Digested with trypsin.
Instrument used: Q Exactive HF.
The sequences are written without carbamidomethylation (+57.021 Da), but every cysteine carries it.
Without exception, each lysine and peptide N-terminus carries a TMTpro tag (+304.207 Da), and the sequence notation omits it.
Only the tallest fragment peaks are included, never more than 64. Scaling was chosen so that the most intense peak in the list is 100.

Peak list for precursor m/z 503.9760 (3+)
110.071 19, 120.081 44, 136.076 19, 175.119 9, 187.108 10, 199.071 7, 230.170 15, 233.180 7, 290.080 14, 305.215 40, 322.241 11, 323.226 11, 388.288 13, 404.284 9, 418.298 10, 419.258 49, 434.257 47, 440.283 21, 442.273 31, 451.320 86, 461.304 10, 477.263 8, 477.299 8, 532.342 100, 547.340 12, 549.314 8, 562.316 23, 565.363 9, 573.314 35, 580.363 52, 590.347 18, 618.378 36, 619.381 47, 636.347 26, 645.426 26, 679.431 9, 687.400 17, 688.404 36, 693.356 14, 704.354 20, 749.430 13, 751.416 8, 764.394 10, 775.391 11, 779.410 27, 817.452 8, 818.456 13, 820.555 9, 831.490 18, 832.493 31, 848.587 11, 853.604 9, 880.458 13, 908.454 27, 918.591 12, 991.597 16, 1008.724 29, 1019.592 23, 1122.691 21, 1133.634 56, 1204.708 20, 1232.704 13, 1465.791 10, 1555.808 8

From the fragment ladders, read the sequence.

The precursor m/z of 503.9760 at charge 3+ translates to a neutral mass of 1508.906 Da.

y series, C-terminal end first, starting from the mass of water plus a proton (19.018):
y1 451.320: +432.302 = K(+304.21)
y2 580.363: +129.043 = E
y3 679.431: +99.068 = V
From the final y ion to the full peptide (MH+): 830.48 = residues not identified by this step

b ions in order from the N-terminus, measured from a proton (1.007):
b1 419.258: +418.251 = N with the terminal +304.21
b2 532.342: +113.084 = L/I
b3 645.426: +113.084 = L/I
b? 831.490: +186.064 = a gap (could be W, or A + D, or E + G, in either order)
Difference between MH+ less water and the last b ion: 660.41 = residues not identified by this step

These singly charged ions give only part of the sequence: NLL[186.064 Da]VEK. L is written for L/I.

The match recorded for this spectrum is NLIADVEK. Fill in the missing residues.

Gap 186.064 -> AD (186.064)
Whole peptide: calculated 1508.906 Da, measured 1508.906.

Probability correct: 99%
Annotation: b2 (532.342), y1 (451.320), y2 (580.363), b1 (419.258), intact tag (305.215), b3 (645.426), b5 (831.490), y3 (679.431)